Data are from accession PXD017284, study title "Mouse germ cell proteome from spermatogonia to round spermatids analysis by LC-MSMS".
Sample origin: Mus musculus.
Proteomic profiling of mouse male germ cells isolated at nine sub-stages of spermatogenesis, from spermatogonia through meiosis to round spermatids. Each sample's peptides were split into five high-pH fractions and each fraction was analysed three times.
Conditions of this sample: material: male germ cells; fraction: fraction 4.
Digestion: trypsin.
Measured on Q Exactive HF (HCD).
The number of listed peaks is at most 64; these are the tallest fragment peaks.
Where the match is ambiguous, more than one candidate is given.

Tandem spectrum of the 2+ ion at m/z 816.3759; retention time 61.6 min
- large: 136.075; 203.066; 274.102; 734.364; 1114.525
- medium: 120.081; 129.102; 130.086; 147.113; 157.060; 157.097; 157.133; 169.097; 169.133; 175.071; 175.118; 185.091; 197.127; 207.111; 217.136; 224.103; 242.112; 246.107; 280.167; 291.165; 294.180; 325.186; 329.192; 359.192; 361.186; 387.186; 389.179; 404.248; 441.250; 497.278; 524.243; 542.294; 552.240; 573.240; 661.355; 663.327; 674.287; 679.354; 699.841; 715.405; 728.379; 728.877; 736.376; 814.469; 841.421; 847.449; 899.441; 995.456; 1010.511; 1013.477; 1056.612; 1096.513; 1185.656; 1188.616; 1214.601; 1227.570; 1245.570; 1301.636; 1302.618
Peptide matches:
1) SDALMTNYGHTFFK (prob. 0.99)
PTMs: none
Theoretical neutral mass: 1630.7450 Da
Precursor mass error: -4.7 ppm
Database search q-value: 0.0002
Order not shown by the fragments: S1-D2
Fragment annotation: 120.08 is immonium F, 129.10 is y1-18, 130.09 is y1-17, 136.08 is immonium Y, 147.11 is y1, 175.07 is a2, 203.07 is b2, 246.11 is a3, 274.10 is b3, 294.18 is y2, 359.19 is a4, 387.19 is b4, 441.25 is y3, 542.29 is y4, 679.35 is y5, 736.38 is y6, 899.44 is y7, 1013.48 is y8, 1096.51 is y9-18, 1114.53 is y9, 1227.57 is y10-18, 1245.57 is y10
Probably co-isolated: YAPSGFYIASGDISGK (2+, m/z 816.89): 291.17 is y3, 404.25 is y4, 663.33 is y7, 734.36 is y8, 847.45 is y9, 1010.51 is y10, 1214.60 is y12, 1301.64 is y13